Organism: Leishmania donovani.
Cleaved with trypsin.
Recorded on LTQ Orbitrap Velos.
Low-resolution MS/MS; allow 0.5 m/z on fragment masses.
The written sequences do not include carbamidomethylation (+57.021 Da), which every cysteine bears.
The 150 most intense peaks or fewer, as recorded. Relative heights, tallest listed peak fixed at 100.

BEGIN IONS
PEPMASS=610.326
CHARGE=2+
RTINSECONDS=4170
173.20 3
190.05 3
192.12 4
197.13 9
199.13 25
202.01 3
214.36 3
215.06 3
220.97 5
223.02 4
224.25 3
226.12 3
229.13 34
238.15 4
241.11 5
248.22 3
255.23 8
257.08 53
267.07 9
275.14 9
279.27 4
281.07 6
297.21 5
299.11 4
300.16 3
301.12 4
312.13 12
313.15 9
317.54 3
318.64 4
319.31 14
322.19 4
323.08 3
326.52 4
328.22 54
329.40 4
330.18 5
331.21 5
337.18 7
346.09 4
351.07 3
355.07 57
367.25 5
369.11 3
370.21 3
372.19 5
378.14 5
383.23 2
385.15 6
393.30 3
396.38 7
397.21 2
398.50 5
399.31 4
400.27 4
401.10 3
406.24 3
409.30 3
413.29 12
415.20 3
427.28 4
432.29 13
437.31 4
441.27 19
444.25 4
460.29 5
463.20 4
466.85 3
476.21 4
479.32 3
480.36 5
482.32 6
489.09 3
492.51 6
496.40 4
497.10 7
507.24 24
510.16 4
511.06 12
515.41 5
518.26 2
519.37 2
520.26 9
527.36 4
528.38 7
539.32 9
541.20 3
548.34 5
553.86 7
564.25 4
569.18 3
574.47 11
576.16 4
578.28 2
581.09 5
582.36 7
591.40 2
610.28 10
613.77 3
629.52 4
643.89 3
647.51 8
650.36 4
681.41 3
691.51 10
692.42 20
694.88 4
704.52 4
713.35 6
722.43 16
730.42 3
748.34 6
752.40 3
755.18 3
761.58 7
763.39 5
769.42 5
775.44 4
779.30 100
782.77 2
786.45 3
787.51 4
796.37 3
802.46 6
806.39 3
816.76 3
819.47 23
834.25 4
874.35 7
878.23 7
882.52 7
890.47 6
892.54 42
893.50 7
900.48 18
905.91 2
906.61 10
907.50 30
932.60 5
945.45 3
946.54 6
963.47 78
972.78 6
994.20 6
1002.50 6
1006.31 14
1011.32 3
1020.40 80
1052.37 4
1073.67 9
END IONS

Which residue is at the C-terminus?
K, that is, lysine.

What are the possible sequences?
IE(me)AIGNTTMQK - 90%

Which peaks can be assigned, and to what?
y7 779.30, y9 963.47, b3 328.22, b2 257.08, y8 892.54, a2 229.13, y4 507.24, b4 441.27, y6 722.43, a4 413.29, b10 1073.67, y2 275.14, y8 iso1 893.50, b7 713.35, y3 406.24, b8-H2O 796.37

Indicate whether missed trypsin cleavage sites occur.
It has none.

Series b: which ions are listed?
b2, b3, b4, b7 and b10.

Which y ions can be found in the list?
y2, y3, y4, y6, y7, y8 and y9.

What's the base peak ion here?
The peak at m/z 779.30 belongs to y7, i.e. the last 7 residues (GNTTMQK), charge 1+.